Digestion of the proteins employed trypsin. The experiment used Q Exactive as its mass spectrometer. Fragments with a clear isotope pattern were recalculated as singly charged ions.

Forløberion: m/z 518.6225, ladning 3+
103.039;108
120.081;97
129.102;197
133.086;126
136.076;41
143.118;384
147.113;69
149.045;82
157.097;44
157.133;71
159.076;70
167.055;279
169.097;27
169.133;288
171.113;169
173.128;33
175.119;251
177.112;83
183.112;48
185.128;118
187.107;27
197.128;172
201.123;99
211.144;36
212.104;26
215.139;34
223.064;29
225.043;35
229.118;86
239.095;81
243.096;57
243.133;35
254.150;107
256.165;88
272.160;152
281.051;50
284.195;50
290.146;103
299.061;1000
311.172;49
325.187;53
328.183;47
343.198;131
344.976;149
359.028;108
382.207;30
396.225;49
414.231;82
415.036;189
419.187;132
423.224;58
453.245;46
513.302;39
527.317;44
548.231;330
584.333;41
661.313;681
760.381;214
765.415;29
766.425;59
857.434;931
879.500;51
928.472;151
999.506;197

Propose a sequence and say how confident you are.
GLISALAAPVLEEDR
Chance of being right: 0.99

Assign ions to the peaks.
143.118 (a(2)) | 157.133 (int. AL-CO) | 159.076 (int. SA) | 169.097 (int. AP) | 169.133 (int. PV-CO) | 171.113 (b(2)) | 173.128 (int. IS-CO) | 175.119 (y(1)) | 183.112 (int. IS-H2O) | 185.128 (int. AL) | 197.128 (int. PV) | 201.123 (int. IS) | 215.139 (int. LE-CO) | 243.133 (int. LE) | 254.150 (int. ISA-H2O) | 256.165 (int. ALA) | 272.160 (int. ISA) | 284.195 (b(3)) | 290.146 (y(2)) | 343.198 (int. SALA) | 419.187 (y(3)) | 548.231 (y(4)) | 661.313 (y(5)) | 760.381 (y(6)) | 857.434 (y(7)) | 928.472 (y(8)) | 999.506 (y(9))

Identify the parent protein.
Apolipoprotein Bb, tandem duplicate 1 isoform X1 (apobb.1, A0A8M2B7H0), residues 142 to 156.

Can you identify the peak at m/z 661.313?
m/z 661.313 is due to y(5), that is, the last 5 residues (LEEDR), charge 1+.

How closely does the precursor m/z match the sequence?
The calculated m/z equals 518.6226; accordingly, the error equals -0.3 ppm.